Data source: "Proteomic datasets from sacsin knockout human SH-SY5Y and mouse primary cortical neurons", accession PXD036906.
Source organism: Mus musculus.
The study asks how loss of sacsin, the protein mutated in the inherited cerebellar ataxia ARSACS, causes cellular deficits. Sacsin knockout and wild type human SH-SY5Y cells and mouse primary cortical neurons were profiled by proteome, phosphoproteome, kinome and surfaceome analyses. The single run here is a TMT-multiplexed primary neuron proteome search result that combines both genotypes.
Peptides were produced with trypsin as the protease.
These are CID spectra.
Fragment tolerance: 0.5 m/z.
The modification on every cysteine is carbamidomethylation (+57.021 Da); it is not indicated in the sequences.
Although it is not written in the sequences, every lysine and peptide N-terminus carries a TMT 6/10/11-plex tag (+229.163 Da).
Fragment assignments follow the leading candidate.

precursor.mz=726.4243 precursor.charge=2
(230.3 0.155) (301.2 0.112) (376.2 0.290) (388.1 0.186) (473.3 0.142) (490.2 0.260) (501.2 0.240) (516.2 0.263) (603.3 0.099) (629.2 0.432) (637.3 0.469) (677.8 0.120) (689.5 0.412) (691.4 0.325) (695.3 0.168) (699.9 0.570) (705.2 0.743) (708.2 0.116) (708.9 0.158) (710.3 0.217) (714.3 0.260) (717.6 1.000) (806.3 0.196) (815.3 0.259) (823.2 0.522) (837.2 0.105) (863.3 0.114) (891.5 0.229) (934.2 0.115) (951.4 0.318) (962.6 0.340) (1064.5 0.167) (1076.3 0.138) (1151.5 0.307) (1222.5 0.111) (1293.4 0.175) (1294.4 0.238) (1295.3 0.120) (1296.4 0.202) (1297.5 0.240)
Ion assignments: 376.2 y1, 490.2 y2, 637.3 y3, 823.2 y4, 951.4 y5, 1064.5 y6, 1151.5 y7, 301.2 b1, 388.1 b2, 501.2 b3, 629.2 b4, 815.3 b5, 806.3 y4-17, 473.3 a3, 717.6 precursor-18^2+
Matches:
- ASLQWFNK (0.99)
Modifications: only the fixed ones | Theoretical neutral mass: 1450.8338 Da | Precursor mass error: +0.1 ppm | Share of listed intensity explained: 46% | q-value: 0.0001 | Observed mass: 1450.834 Da